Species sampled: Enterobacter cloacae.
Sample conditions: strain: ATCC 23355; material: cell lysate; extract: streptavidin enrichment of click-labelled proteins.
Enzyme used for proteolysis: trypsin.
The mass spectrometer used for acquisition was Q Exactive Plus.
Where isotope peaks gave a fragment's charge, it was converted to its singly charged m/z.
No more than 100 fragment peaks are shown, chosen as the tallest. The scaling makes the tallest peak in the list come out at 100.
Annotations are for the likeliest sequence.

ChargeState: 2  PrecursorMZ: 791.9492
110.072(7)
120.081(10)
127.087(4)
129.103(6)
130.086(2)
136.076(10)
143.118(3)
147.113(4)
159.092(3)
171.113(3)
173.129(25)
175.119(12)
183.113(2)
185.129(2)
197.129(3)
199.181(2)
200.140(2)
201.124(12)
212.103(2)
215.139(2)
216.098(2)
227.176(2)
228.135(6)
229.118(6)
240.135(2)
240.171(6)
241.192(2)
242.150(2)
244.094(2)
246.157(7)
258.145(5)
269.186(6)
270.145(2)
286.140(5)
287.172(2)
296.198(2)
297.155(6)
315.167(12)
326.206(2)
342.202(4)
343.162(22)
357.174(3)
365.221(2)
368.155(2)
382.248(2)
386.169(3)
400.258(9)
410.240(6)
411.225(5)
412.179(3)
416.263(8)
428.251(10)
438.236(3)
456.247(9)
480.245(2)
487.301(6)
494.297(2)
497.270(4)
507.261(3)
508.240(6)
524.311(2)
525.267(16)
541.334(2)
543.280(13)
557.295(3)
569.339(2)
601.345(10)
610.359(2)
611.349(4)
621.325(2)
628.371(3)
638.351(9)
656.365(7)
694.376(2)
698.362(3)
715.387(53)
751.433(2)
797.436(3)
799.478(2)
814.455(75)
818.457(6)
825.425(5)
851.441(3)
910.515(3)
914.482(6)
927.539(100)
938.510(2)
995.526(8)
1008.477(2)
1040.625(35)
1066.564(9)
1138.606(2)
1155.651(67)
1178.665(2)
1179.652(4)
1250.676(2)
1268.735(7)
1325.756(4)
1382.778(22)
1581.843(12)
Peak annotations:
m/z 175.119: y1 +R
m/z 246.157: y2 +A
m/z 416.263: y4 +GI
m/z 487.301: y5 +A
m/z 601.345: y6 +N
m/z 715.387: y7 +N
m/z 814.455: y8 +V
m/z 927.539: y9 +L
m/z 1040.625: y10 +I
m/z 1155.651: y11 +D
m/z 1268.735: y12 +L
m/z 1325.756: y13 +G
m/z 1382.778: y14 +G
m/z 201.124: b2 +SL
m/z 258.145: b3 +G
m/z 315.167: b4 +G
m/z 428.251: b5 +L
m/z 543.280: b6 +D
m/z 656.365: b7 +I
m/z 698.362: y7-NH3
m/z 797.436: y8-NH3
m/z 910.515: y9-NH3
m/z 183.113: b2-H2O
m/z 240.135: b3-H2O
m/z 297.155: b4-H2O
m/z 410.240: b5-H2O
m/z 525.267: b6-H2O
m/z 638.351: b7-H2O
m/z 751.433: b8-H2O
m/z 173.129: a2
m/z 287.172: a4
m/z 400.258: a5
m/z 628.371: a7
m/z 143.118: int. LG-CO
m/z 171.113: int. LG
m/z 185.129: int. IA
m/z 199.181: int. IL-CO
m/z 227.176: int. IL
m/z 228.135: int. LGG
m/z 229.118: int. LD
m/z 242.150: int. AGI
m/z 286.140: int. GLD
m/z 342.202: int. LDI
m/z 343.162: int. GGLD
Sequence: SLGGLDILVNNAGIAR [99%]
Mods: none; Formula: C68H119N21O22; Calculated mass: 1581.8839 Da; Precursor mass error: -0.0 ppm; Intensity explained: 74%; Cleavages seen: 13 of 15; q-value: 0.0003; Residues whose order the peaks leave open: S1-L2, G13-I14